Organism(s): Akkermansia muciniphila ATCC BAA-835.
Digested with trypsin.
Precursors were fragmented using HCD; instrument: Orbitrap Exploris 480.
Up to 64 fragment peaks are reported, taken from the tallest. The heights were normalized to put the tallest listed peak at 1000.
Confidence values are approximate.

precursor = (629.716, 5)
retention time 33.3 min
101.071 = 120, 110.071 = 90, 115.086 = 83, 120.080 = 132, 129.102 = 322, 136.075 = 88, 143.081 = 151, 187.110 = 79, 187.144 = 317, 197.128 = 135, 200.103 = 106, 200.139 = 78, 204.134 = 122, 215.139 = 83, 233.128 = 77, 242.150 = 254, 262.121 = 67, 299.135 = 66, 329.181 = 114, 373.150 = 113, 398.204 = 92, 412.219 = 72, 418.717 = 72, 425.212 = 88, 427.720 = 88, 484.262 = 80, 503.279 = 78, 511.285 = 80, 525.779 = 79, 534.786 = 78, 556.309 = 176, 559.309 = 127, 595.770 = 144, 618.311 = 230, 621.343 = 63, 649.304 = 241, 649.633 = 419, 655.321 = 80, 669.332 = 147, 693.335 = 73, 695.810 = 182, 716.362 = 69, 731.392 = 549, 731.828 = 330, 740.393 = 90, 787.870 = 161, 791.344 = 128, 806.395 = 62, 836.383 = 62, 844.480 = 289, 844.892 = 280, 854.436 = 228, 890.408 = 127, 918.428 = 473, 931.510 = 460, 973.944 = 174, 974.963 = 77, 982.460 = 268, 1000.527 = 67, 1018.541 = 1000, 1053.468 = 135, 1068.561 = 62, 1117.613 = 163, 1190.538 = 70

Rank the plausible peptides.
AQKLDPSNLTIQFNLAEAHYVNHDYSR
Reliability: 99%
Not ruled out: nothing close

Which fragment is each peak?
918.428 y15++, 844.892 y14++, 982.460 y16++, 854.436 b8, 695.810 y11++, 556.309 b5, 973.944 y16-NH3++, 787.870 y13++, 595.770 y9++, 1053.468 y8, 120.080 Imm-F, 791.344 y6, 890.408 y7, 101.071 Imm-Q, 200.103 b2, 110.071 Imm-H, 740.393 b7, 136.075 Imm-Y, 427.720 b8++, 425.212 y3, 484.262 b9++, 525.779 b10-H2O++, 534.786 b10++, 418.717 b8-H2O++, 412.219 int. PSNL, 1190.538 y9, 299.135 int. PSN, 836.383 y14-NH3++, 1068.561 b10
Looks chimeric with: AAVSSILDDAIGK, 2+, precursor 630.35. Ions: 143.081 b2, 204.134 y2, 242.150 b3, 329.181 b4, 503.279 y5, 618.311 y6, 731.392 y7, 844.480 y8, 931.510 y9, 1018.541 y10, 1117.613 y11